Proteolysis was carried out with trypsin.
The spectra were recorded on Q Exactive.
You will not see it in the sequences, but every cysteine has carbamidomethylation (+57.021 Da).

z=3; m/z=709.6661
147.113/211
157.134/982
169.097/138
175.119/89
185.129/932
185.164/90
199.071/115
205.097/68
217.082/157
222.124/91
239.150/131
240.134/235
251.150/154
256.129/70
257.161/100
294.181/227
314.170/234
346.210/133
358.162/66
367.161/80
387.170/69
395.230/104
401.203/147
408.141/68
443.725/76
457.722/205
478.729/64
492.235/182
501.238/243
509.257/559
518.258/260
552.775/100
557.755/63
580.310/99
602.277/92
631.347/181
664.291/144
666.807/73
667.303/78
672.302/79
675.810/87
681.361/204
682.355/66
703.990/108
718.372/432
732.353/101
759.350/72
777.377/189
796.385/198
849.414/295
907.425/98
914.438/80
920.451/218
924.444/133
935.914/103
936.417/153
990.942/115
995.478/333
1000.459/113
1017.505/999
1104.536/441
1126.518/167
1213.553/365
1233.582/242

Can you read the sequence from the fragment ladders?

Precursor: m/z 709.6661; charge: 3+; neutral mass: 2125.976 Da.

y ladder as read from the C-terminus, with water plus a proton (19.018) as the base:
y1 147.113: +128.095 = K
y2 294.181: +147.068 = F
y3 395.230: +101.049 = T
y5 580.310: +185.080 = maybe A + N, or G + Q; order not shown
y6 681.361: +101.051 = T
y7 796.385: +115.024 = D
y8 924.444: +128.059 = Q
y9 995.478: +71.034 = A
y10 1126.518: +131.040 = M
y11 1213.553: +87.035 = S
Whole peptide (MH+) minus the last y ion: 913.43 = residues not identified by this step

Reading the b ions from the N-terminus, with a proton (1.007) as the start:
b2 257.161: +256.154 = maybe K + Q; order not shown
b ion 664.291: +407.130 = residues not identified by this step
b ion 777.377: +113.086 = L/I
b ion 914.438: +137.061 = H

Combined: {256.154}{407.130}LHSMAQDT{185.080}TFK. These steps give only the mass of each gap. Leu and Ile weigh the same, so both are written L.

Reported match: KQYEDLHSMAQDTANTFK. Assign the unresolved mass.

- KQ: calculated 256.154, observed 256.154
- YED: calculated 407.133, observed 407.130
- AN: calculated 185.080, observed 185.080
Peptide mass: 2125.974 Da (calculated).

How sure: high
Assignments:
mz,ion
147.11,y1+
239.15,b2-H2O+
240.13,b2-NH3+
257.16,b2+
294.18,y2+
358.16,int(EDL)
395.23,y3+
408.14,int(YED)
457.72,b7++
492.24,b8-H2O++
501.24,b8++
557.76,b9-H2O++
580.31,y5+
602.28,b10++
664.29,b5+
666.81,y12-H2O++
667.30,y12-NH3++
675.81,y12++
681.36,y6+
703.99,precursor-NH3+++
732.35,y13++
777.38,b6+
796.39,y7+
907.43,y8-NH3+
914.44,b7+
924.44,y8+
935.91,y16++
936.42,y16++ iso1
990.94,b17++
995.48,y9+
1126.52,y10+
1213.55,y11+
Probable co-eluting peptide: ALESPAMSLGDAQK/2 at m/z 709.35, with b2+ 185.13, b3+ 314.17, y3+ 346.21, b4+ 401.20, y5+ 518.26, y7+ 718.37, y8+ 849.41, y9+ 920.45, y10+ 1017.51, y11+ 1104.54, y12+ 1233.58